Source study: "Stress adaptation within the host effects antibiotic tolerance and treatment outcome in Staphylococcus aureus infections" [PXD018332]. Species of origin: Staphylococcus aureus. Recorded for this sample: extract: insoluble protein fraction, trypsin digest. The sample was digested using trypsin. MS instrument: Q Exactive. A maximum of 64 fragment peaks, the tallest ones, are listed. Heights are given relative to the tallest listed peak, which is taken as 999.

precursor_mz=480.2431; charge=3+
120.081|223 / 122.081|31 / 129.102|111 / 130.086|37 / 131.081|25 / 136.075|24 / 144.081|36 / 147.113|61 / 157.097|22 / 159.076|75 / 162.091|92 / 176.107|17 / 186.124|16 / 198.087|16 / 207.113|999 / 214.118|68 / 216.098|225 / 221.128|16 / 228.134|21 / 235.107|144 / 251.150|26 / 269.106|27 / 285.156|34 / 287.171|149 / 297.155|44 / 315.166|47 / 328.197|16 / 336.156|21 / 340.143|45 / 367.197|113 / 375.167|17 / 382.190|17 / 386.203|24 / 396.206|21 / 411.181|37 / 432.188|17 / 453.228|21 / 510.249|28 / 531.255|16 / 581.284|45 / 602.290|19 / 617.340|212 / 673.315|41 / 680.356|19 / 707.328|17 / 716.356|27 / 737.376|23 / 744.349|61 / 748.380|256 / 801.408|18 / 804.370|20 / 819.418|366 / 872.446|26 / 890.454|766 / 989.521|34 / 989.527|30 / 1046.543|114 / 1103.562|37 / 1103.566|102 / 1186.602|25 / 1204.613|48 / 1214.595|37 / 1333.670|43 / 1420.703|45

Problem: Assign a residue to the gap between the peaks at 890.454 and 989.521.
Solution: The spacing of 99.067 matches valine (V), whose residue mass is 99.068.

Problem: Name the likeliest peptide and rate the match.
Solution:
1) SFTGGVAAMHLGYK	very strong, 99%

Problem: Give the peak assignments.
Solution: y1 (147.113) | y3 (367.197) | y5 (617.340) | y6 (748.380) | y7 (819.418) | y8 (890.454) | y9 (989.521) | y10 (1046.543) | y11 (1103.566) | y12 (1204.613) | b2 (235.107) | b3 (336.156) | y1-H2O (129.102) | y1-NH3 (130.086) | y12-H2O (1186.602) | y13-H2O (1333.670) | b4-H2O (375.167) | b5-H2O (432.188) | b6-H2O (531.255) | b7-H2O (602.290) | b9-H2O (804.370) | a2 (207.113) | int. TG-CO (131.081) | int. GV (157.097) | int. TG (159.076) | int. TGG-H2O (198.087) | int. GGV (214.118) | int. TGG (216.098) | int. GVA (228.134) | int. HL (251.150) | int. MH (269.106) | int. GGVA (285.156) | int. TGGV (315.166) | int. AMH (340.143) | int. MHL (382.190) | int. AAMH (411.181) | int. AMHL (453.228) | imm F (120.081) | imm Y (136.075)

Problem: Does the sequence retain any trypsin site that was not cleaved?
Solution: No.

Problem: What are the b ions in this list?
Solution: b2 and b3.